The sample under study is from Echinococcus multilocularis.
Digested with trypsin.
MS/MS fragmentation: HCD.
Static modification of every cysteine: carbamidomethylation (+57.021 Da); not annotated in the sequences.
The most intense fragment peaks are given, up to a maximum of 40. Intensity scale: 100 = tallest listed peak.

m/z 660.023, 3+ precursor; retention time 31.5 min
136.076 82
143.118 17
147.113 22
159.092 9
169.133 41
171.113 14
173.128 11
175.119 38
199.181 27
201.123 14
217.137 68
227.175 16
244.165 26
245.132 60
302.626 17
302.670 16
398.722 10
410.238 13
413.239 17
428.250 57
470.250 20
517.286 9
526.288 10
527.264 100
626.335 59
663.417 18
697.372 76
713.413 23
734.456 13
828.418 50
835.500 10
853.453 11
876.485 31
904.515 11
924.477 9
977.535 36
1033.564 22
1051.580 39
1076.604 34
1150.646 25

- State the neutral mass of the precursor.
  It comes to 1977.047 Da, via (m/z − 1.00728) × 3.

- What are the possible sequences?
  ILLSHVATSEVMAVGSAHR
Confidence: 99%

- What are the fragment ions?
  175.119: y1, 470.250: y4, 527.264: y5, 626.335: y6, 697.372: y7, 828.418: y8, 227.175: b2, 663.417: b6, 734.456: b7, 835.500: b8, 1051.580: b10, 526.288: b10++, 1150.646: b11, 924.477: y18-NH3++, 904.515: b9-H2O, 1033.564: b10-H2O, 517.286: b10-H2O++, 199.181: a2, 143.118: internal VA-CO, 171.113: internal VA, 173.128: internal LS-CO, 201.123: internal LS
Probably mixed in: IMVTYSVVPSPK, 2+, precursor 660.86. Ions: 147.113: y1, 244.165: y2, 245.132: b2, 428.250: y4, 876.485: y8, 977.535: y9, 1076.604: y10